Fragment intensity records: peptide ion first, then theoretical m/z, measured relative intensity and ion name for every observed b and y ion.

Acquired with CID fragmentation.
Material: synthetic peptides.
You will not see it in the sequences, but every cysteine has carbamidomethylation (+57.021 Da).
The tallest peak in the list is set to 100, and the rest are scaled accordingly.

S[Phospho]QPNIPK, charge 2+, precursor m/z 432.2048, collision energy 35
147.113	2	y1
244.166	48	y2
296.064	22	b2
348.706	1	y6^2
357.250	4	y3
471.293	3	y4
507.160	2	b4
568.345	100	y5
620.244	37	b5

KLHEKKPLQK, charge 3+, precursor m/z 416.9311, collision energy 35
147.113	12	y1
242.186	8	b2
243.158	18	y4^2
275.171	2	y2
307.205	8	y5^2
318.695	10	b5^2
371.253	96	y6^2
379.245	4	b3
382.742	44	b6^2
431.269	10	b7^2
435.774	4	y7^2
485.308	50	y4
487.811	8	b8^2
504.303	60	y8^2
508.288	22	b4
551.840	80	b9^2
560.846	100	y9^2
613.403	14	y5
636.383	14	b5
741.498	4	y6
870.541	2	y7

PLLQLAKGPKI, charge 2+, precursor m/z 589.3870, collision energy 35
211.144	30	b2
260.197	4	y2
324.228	22	b3
357.250	9	y3
411.266	9	b8^2
414.271	39	y4
427.777	9	y8^2
452.287	26	b4
459.792	9	b9^2
484.319	57	y9^2
523.840	100	b10^2
540.861	30	y10^2
542.366	30	y5
565.371	30	b5
613.403	52	y6
636.408	26	b6
726.487	57	y7
764.503	30	b7
821.524	9	b8
854.546	48	y8
918.577	4	b9
967.630	61	y9
1080.714	4	y10

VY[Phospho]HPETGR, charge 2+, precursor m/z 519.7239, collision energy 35
175.119	6	y1
280.145	6	y5^2
333.188	21	y3
343.105	14	b2
348.675	41	y6^2
462.231	21	y4
470.190	16	y7^2
480.164	73	b3
559.283	100	y5
696.342	30	y6
706.260	13	b5
864.329	4	b7

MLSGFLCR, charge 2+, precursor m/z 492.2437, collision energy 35
245.132	23	b2
332.164	5	b3
335.150	5	y2
370.181	4	y6^2
389.185	1	b4
426.723	3	y7^2
448.234	13	y3
536.254	5	b5
595.302	6	y4
649.338	2	b6
652.324	14	y5
739.356	100	y6
809.368	1	b7
852.440	7	y7

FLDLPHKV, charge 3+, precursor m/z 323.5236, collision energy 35
118.086	1	y1
240.650	5	y4^2
246.181	29	y2
261.160	23	b2
297.192	24	y5^2
354.706	100	y6^2
362.195	1	b6^2
376.187	6	b3
383.240	3	y3
411.248	61	y7^2
426.242	2	b7^2
480.293	22	y4
593.377	2	y5

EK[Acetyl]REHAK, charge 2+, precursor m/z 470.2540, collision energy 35
147.113	13	y1
218.150	15	y2
300.155	7	b2
355.209	26	y3
361.683	13	b5^2
397.201	48	b6^2
405.733	100	y6^2
456.257	7	b3
484.251	1	y4
585.299	9	b4
640.353	6	y5
722.358	23	b5
793.395	45	b6
810.458	1	y6

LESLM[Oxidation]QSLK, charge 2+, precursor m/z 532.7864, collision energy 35
243.134	28	b2
260.197	2	y2
330.166	4	b3
347.229	4	y3
411.723	5	y7^2
443.250	2	b4
475.287	9	y4
476.244	9	y8^2
590.285	2	b5
622.323	14	y5
718.344	2	b6
735.407	8	y6
805.376	3	b7
822.439	100	y7
918.460	5	b8
951.482	4	y8

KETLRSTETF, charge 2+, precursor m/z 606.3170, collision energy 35
258.145	7	b2
267.134	20	y2
359.193	3	b3
396.177	1	y3
408.732	4	b7^2
427.224	1	y7^2
472.277	3	b4
473.254	38	b8^2
497.224	8	y4
523.777	100	b9^2
584.256	7	y5
628.378	14	b5
715.410	5	b6
740.357	16	y6
816.457	8	b7
853.441	13	y7
945.500	40	b8
954.489	74	y8
1046.548	6	b9
1083.532	81	y9

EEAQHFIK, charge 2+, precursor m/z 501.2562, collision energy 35
147.113	8	y1
259.092	21	b2
260.197	31	y2
330.130	10	b3
372.214	44	y6^2
407.265	60	y3
428.203	18	b7^2
436.735	48	y7^2
458.188	15	b4
544.324	92	y4
595.247	16	b5
672.383	36	y5
742.315	12	b6
743.420	100	y6
855.400	49	b7
872.462	9	y7

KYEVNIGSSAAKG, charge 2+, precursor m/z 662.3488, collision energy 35
204.134	7	y2
275.171	9	y3
292.166	7	b2
346.208	4	y4
374.205	8	b6^2
402.714	3	y9^2
421.208	10	b3
433.241	9	y5
446.232	3	b8^2
452.248	2	y10^2
489.748	4	b9^2
516.770	5	y11^2
520.273	73	y6
525.267	3	b10^2
560.785	10	b11^2
577.294	62	y7
598.301	20	y12^2
624.833	34	b12^2
634.320	16	b5
690.378	20	y8
747.404	42	b6
804.421	52	y9
891.457	6	b8
903.489	41	y10
978.489	8	b9
1032.532	59	y11
1049.526	26	b10
1120.563	100	b11
1195.595	72	y12